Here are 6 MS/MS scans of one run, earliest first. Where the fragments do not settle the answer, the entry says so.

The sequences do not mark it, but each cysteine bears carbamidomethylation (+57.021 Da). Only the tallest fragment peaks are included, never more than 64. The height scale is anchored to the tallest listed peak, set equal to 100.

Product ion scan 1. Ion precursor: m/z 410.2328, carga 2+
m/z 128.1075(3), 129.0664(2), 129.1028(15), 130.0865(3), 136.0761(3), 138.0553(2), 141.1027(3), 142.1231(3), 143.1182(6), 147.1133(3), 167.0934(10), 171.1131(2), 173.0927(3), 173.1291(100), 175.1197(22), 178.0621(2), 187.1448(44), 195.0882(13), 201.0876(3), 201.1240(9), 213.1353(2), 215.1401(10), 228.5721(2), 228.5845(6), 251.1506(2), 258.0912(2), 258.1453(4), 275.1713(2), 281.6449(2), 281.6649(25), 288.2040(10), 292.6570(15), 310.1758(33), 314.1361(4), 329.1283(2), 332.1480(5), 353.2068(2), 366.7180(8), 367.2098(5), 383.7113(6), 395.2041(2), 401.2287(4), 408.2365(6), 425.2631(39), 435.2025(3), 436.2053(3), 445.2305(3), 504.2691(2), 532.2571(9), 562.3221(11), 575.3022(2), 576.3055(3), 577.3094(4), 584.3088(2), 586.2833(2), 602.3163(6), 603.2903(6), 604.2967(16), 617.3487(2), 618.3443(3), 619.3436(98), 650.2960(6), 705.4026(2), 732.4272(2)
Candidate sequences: {"SIGHHIR": "99%"}
Precursor mass error: -0.1 ppm | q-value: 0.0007 | Protein: Myeloid leukemia factor 2 (MLF2, Q15773) | Order not shown by the fragments: none
Annotation:
mz,ion
173.1291,a2
619.3436,y5
425.2631,y3
310.1758,y5^2
281.6649,y4^2
175.1197,y1
195.0882,int. GH
562.3221,y4
167.0934,int. GH-CO
288.2040,y2
201.1240,b2
366.7180,y6^2
143.1182,int. IG-CO
408.2365,y3-NH3
602.3163,y5-NH3
367.2098,a4
332.1480,int. GHH
401.2287,prec-H2O^2
258.1453,b3
445.2305,int. IGHH
395.2041,b4
251.1506,int. HI
732.4272,y6
171.1131,int. IG

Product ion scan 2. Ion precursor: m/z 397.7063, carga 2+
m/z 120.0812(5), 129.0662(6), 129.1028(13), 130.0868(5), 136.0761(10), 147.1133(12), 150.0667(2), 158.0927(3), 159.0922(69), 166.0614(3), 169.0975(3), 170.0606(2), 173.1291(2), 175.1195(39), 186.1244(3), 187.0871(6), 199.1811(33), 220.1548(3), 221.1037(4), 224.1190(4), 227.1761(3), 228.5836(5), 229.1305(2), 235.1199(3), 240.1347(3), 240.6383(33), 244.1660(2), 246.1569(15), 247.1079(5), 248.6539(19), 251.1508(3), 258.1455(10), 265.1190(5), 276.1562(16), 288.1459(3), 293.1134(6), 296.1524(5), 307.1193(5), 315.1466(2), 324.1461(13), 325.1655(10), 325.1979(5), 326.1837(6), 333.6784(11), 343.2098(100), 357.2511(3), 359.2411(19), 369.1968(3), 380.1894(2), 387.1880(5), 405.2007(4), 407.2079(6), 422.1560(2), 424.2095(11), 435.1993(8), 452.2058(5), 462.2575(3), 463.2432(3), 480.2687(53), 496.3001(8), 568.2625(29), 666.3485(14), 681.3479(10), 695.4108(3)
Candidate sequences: {"GAWHPAR": "99%"}
Precursor mass error: -0.4 ppm | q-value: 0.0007 | Order not shown by the fragments: none
Annotation:
mz,ion
343.2098,y3
159.0922,immonium W
480.2687,y4
175.1195,y1
240.6383,y4^2
246.1569,y2
666.3485,y5
324.1461,int. WH
424.2095,a4
333.6784,y5^2
325.1655,y5-NH3^2
326.1837,y3-NH3
129.0662,b2
296.1524,int. WH-CO
325.1979,y3-H2O
452.2058,b4
158.0927,y1-NH3
169.0975,int. PA
235.1199,int. HP
462.2575,y4-H2O
369.1968,y6^2
463.2432,y4-NH3
229.1305,y2-NH3
315.1466,b3

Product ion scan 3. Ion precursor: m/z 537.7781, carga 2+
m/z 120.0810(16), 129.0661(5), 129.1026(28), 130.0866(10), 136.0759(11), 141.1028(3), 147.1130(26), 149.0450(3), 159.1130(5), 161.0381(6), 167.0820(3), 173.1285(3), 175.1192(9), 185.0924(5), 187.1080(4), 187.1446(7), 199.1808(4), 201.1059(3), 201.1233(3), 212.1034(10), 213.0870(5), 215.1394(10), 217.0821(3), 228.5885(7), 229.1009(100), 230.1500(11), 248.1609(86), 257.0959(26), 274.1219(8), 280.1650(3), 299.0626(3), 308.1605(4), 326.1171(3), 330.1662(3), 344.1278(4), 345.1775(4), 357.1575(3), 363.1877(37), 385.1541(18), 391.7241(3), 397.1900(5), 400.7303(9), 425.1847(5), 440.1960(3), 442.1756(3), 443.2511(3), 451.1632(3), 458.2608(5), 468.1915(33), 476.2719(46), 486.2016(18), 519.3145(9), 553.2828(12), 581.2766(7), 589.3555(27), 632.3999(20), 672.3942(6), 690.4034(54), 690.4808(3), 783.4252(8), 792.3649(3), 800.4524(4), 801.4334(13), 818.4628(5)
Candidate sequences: {"CLQ[Ammonia-loss]TLLDTK": "60%", "something else": "40%"}
Annotation:
mz,ion
248.1609,y2
690.4034,y6
476.2719,y4
363.1877,y3
468.1915,b4-H2O
129.1026,y1-H2O
589.3555,y5
147.1130,y1
385.1541,b3
486.2016,b4
801.4334,y7
230.1500,y2-H2O
130.0866,y1-NH3
215.1394,int. TL
783.4252,y7-H2O
274.1219,b2
581.2766,b5-H2O
187.1446,int. TL-CO
672.3942,y6-H2O
213.0870,int. Q[Ammonia-loss]T
458.2608,y4-H2O
185.0924,int. Q[Ammonia-loss]T-CO
345.1775,y3-H2O
443.2511,int. TLLD
330.1662,int. LDT
217.0821,int. DT
357.1575,a3

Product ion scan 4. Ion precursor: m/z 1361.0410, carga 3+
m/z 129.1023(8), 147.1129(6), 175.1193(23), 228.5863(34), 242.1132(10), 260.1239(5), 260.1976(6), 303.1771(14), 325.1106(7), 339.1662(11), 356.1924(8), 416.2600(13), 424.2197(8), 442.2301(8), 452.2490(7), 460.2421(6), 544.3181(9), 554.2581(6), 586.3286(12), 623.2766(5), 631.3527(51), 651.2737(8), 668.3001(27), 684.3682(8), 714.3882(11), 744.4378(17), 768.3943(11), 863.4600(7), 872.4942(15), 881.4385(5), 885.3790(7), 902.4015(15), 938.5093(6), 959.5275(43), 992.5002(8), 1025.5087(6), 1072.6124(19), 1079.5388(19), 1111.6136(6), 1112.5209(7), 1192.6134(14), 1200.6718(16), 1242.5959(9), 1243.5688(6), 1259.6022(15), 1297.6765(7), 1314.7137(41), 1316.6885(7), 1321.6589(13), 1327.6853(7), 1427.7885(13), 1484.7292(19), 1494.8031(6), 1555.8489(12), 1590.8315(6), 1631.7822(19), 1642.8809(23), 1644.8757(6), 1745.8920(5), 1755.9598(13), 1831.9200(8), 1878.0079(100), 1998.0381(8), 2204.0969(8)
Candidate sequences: {"YAPNN[Deamidated]GGLNPLFGPQQVAMLNQLSQLNQLSQISQLQR": "65%", "YAPN[Deamidated]NGGLNPLFGPQQVAMLNQLSQLNQLSQISQLQR": "10%", "YAPNNGGLN[Deamidated]PLFGPQQVAMLNQLSQLNQLSQISQLQR": "10%"}
Protein: Trinucleotide repeat-containing gene 6A protein (TNRC6A, Q8NDV7)
Annotation under the best match:
mz,ion
631.3527,y5
959.5275,y8
1314.7137,y11
175.1193,y1
1642.8809,y14
1072.6124,y9
744.4378,y6
1200.6718,y10
872.4942,y7
1259.6022,b12
902.4015,b9
303.1771,y2
416.2600,y3
1755.9598,y15
1427.7885,y12
1555.8489,y13
714.3882,y12^2
544.3181,y4
1242.5959,b12-NH3
356.1924,int. QQV
1998.0381,y17
1112.5209,b11
885.3790,b9-NH3
1297.6765,y11-NH3
554.2581,int. PNN[Deamidated]GGL

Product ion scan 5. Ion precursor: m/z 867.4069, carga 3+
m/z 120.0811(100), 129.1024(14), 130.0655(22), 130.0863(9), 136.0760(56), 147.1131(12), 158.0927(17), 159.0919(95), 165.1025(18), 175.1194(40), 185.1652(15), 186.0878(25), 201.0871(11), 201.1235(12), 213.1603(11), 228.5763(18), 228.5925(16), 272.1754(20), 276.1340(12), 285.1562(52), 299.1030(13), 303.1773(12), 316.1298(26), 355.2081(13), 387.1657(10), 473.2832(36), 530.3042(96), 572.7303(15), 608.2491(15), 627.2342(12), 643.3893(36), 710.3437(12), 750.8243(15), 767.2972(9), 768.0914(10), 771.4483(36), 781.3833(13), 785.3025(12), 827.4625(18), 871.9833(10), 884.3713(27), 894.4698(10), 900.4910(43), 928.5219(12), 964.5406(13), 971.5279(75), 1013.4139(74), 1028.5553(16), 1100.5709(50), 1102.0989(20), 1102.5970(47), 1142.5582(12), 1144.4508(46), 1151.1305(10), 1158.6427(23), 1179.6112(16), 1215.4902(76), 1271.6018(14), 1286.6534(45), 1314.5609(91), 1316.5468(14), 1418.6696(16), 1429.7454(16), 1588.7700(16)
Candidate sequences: {"CQ[Ammonia-loss]FAHSAVEMAVWEAEQLGGLQR": "70%", "something else": "30%"}
Annotation:
mz,ion
120.0811,immonium F
530.3042,y5
159.0919,immonium W
1314.5609,b12
1215.4902,b11
971.5279,y9
1013.4139,b9
1100.5709,y10
1144.4508,b10
1286.6534,y11
900.4910,y8
175.1194,y1
473.2832,y4
643.3893,y6
771.4483,y7
884.3713,b8
316.1298,int. WE
158.0927,y1-NH3
750.8243,b13^2
608.2491,b11^2
572.7303,b10^2
785.3025,b7
303.1773,y2
627.2342,b5
201.0871,int. EA
387.1657,int. WEA
767.2972,b7-H2O

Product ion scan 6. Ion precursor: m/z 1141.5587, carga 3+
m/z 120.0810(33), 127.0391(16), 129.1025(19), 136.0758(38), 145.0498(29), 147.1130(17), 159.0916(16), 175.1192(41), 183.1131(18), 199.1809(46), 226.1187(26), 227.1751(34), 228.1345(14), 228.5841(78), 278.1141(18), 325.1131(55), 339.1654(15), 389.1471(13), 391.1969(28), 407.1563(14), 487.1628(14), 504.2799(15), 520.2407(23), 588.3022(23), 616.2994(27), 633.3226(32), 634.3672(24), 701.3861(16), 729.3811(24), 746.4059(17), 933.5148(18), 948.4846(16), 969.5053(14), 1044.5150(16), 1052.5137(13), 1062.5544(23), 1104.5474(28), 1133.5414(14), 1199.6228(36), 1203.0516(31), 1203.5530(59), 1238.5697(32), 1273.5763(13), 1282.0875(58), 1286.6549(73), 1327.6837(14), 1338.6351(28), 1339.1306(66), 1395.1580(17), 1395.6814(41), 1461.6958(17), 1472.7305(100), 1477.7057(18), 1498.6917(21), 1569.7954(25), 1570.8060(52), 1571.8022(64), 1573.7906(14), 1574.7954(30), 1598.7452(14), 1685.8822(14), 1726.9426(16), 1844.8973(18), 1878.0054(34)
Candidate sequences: {"LLENYLISAGEDCVCLVWSHEGEILQAFR at M+1": "99%"}
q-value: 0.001 | Protein: tRNA (34-2'-O)-methyltransferase regulator WDR6 (WDR6, Q9NNW5) | Order not shown by the fragments: E3-Y5, G10-D12, C13-V14, C15-L16, E23-I24, L25-F28
Annotation:
mz,ion
1472.7305,y12
1286.6549,y11
1339.1306,y23^2 iso1
1571.8022,y13
1203.5530,y20^2 iso1
1282.0875,y22^2
199.1809,a2
175.1192,y1
136.0758,immonium Y
1199.6228,y10
227.1751,b2
120.0810,immonium F
633.3226,b5
1238.5697,y21^2
1203.0516,y20^2
391.1969,int. NYL
1338.6351,y23^2
616.2994,b5-NH3
729.3811,b6-NH3
634.3672,y5
520.2407,int. LENY
1062.5544,y9
933.5148,y8
278.1141,int. NY
1844.8973,y15
1395.1580,y24^2
746.4059,b6
159.0916,immonium W
504.2799,int. NYLI
407.1563,int. ENY
389.1471,int. ENY-H2O
1052.5137,y17^2
1273.5763,b22^2

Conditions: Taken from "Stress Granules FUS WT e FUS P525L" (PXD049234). Species: Homo sapiens. The study characterises the protein content of stress granules in a neural human cell model carrying wild-type FUS or the ALS-linked FUS P525L mutant. Stress granules induced by arsenite were immunoprecipitated through GFP-tagged G3BP1, with beads-only controls, in triplicate. The peptides come from proteins digested with trypsin. How were the spectra acquired? On Orbitrap Exploris 480, using HCD.